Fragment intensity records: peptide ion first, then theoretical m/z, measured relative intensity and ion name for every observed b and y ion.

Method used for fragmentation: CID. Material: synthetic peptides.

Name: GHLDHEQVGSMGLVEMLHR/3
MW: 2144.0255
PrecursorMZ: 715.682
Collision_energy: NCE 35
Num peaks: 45
312.178 5 y2
345.154 2 b6^2
392.710 3 y6^2
409.183 4 b7^2
423.199 1 b4
425.262 4 y3
449.252 2 y7^2
458.717 4 b8^2
477.763 5 y8^2
487.228 3 b9^2
530.744 11 b10^2
543.283 7 y9^2
556.302 11 y4
560.258 2 b5
586.799 2 y10^2
596.264 5 b11^2
615.310 11 y11^2
624.775 23 b12^2
664.844 4 y12^2
681.317 37 b13^2
685.345 34 y5
689.300 100 b6
728.874 5 y13^2
730.851 13 b14^2
784.413 25 y6
793.395 4 y14^2
795.372 11 b15^2
817.359 3 b7
860.893 5 b16^2
861.924 8 y15^2
897.497 6 y7
916.427 3 b8
917.435 10 b17^2
919.438 10 y16^2
954.519 15 y8
973.449 1 b9
975.980 15 y17^2
985.964 9 b18^2
1044.509 1 y18^2
1060.481 2 b10
1085.559 3 y9
1172.591 1 y10
1229.613 2 y11
1248.543 2 b12
1361.627 2 b13

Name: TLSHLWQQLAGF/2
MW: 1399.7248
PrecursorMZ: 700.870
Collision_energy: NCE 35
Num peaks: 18
223.108 2 y2
294.145 5 y3
407.229 4 y4
497.759 5 b8^2
535.287 7 y5
552.314 4 b5
554.301 33 b9^2
589.819 100 b10^2
618.330 47 b11^2
663.346 7 y6
738.393 9 b6
849.425 2 y7
866.452 11 b7
994.510 12 b8
1107.595 23 b9
1178.632 10 b10
1186.600 1 y10
1235.653 2 b11

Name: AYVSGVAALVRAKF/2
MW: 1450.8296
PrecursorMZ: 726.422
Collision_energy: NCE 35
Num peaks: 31
235.108 11 b2
294.181 4 y2
334.176 6 b3
365.218 5 y3
402.758 2 y7^2
421.208 4 b4
438.277 1 y8^2
478.230 14 b5
487.811 2 y9^2
516.322 5 y10^2
521.319 36 y4
544.317 3 b11^2
559.838 27 y11^2
577.298 20 b6
579.835 4 b12^2
609.372 31 y12^2
620.388 46 y5
643.883 9 b13^2
648.335 14 b7
690.904 8 y13^2
733.472 32 y6
804.509 59 y7
832.456 18 b9
875.546 100 y8
931.525 10 b10
974.615 16 y9
1031.636 26 y10
1087.626 22 b11
1118.668 38 y11
1158.663 22 b12
1217.736 8 y12

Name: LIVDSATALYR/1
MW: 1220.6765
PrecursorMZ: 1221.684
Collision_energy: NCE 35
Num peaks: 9
451.266 1 y3
522.303 2 y4
623.351 2 y5
694.388 2 y6
771.425 2 b8
781.420 100 y7
884.509 1 b9
896.447 3 y8
995.516 2 y9

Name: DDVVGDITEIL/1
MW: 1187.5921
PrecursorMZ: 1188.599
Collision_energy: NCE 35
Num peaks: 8
601.246 2 b6
714.330 9 b7
760.409 2 y7
815.378 5 b8
859.477 3 y8
944.421 32 b9
958.546 5 y9
1057.505 100 b10

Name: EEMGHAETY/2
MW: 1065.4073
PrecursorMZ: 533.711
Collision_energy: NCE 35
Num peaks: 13
182.081 66 y1
259.092 7 b2
283.129 100 y2
404.668 12 y7^2
412.171 2 y3
443.174 15 b8^2
483.209 5 y4
584.213 2 b5
655.250 2 b6
677.289 20 y6
784.293 32 b7
808.329 17 y7
885.341 34 b8

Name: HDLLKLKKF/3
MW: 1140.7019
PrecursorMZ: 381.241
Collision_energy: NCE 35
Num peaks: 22
147.594 4 y2^2
166.086 56 y1
240.134 1 b4^2
253.093 52 b2
268.184 43 y4^2
294.181 30 y2
304.182 4 b5^2
332.231 32 y5^2
360.724 29 b6^2
366.177 83 b3
388.773 8 y6^2
422.276 26 y3
424.771 58 b7^2
445.315 55 y7^2
479.261 69 b4
488.819 100 b8^2
502.829 45 y8^2
535.360 61 y4
607.356 18 b5
663.455 13 y5
720.440 6 b6
848.535 9 b7

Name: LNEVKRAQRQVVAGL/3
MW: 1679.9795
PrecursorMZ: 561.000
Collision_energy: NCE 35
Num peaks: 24
189.123 6 y2
228.134 6 b2
260.160 3 y3
357.177 6 b3
359.229 2 y4
406.243 2 b7^2
435.761 2 y8^2
456.245 3 b4
458.297 1 y5
470.272 4 b8^2
471.280 2 y9^2
548.323 5 b9^2
549.331 14 y10^2
612.352 4 b10^2
613.378 20 y11^2
661.886 21 b11^2
662.912 31 y12^2
711.420 61 b12^2
727.434 48 y13^2
740.441 2 b6
742.457 1 y7
746.939 86 b13^2
775.450 100 b14^2
784.455 53 y14^2

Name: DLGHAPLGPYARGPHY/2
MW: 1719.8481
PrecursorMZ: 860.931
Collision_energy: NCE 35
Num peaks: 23
381.201 1 b8^2
423.199 11 b4
473.214 2 y4
494.236 29 b5
614.317 2 y11^2
629.315 3 y5
649.836 8 y12^2
700.353 4 y6
704.373 5 b7
718.365 8 y13^2
746.876 13 y14^2
761.394 10 b8
770.394 25 b15^2
803.418 36 y15^2
960.469 11 y8
1017.490 18 y9
1021.510 2 b10
1092.547 2 b11
1130.574 2 y10
1227.627 100 y11
1248.648 3 b12
1298.664 21 y12
1305.670 2 b13

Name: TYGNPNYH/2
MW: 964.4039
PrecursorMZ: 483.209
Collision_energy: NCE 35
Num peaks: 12
156.077 1 y1
265.118 33 b2
265.622 4 y4^2
319.140 3 y2
322.140 4 b3
432.685 3 y7^2
433.183 4 y3
436.183 24 b4
530.236 40 y4
644.279 6 y5
701.300 100 y6
864.363 1 y7